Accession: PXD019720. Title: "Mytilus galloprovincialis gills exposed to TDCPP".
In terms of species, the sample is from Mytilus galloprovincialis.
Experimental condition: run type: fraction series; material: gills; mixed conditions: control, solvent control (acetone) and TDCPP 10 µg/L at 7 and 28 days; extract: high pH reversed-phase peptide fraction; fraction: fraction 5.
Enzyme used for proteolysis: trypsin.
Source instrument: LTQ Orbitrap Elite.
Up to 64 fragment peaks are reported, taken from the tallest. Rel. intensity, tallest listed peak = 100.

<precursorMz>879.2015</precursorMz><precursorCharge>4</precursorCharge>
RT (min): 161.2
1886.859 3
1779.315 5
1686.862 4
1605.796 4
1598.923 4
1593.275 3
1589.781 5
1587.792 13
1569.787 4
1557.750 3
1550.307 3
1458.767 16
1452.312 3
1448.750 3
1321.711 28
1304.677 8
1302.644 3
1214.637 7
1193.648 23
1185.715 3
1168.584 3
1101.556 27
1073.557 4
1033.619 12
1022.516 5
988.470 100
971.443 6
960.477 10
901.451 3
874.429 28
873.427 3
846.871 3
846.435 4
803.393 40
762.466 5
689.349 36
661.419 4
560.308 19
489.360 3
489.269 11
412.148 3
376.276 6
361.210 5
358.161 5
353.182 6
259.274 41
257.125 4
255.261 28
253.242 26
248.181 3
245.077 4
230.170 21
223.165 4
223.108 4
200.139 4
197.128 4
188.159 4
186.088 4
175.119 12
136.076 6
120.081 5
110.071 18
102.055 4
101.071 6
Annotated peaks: Q immonium = 101.071, E immonium = 102.055, H immonium = 110.071, y_1 = 175.119, NA internal = 186.088, cleaved tag = 230.170, ED internal = 245.077, QQ internal = 257.125, LED internal = 358.161, b_1 = 361.210, b_2 = 489.269, b_3 = 560.308, y_3 = 661.419, b_4 = 689.349, y_4 = 762.466, b_5 = 803.393, a_6 = 846.435, b_6 = 874.429, y_13++ = 901.451, a_7 = 960.477, b_7-NH3 = 971.443, b_7 = 988.470, y_15++ = 1022.516, y_7 = 1033.619, a_8 = 1073.557, b_8 = 1101.556, y_8 = 1193.648, b_9 = 1214.637, y_9-NH3 = 1304.677, y_9 = 1321.711, y_10 = 1458.767, y_11-H2O = 1569.787
Best candidate: (tmt)-MQAENANIIQQLEDVEHQC(cam)SAITK(tmt)ER
Assignment confidence: 99%
Mods: a TMT 6/10/11-plex tag on the N-terminus, carbamidomethylation on C19 and a TMT 6/10/11-plex tag on K24
Elemental formula: C141[13C]8H247N41[15N]2O50S2
Intensity explained: 69%
Bonds covered: 18 of 25
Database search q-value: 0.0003
Stretches of unproven order: L12-E13, D14-E16, S20-I22, K24-E25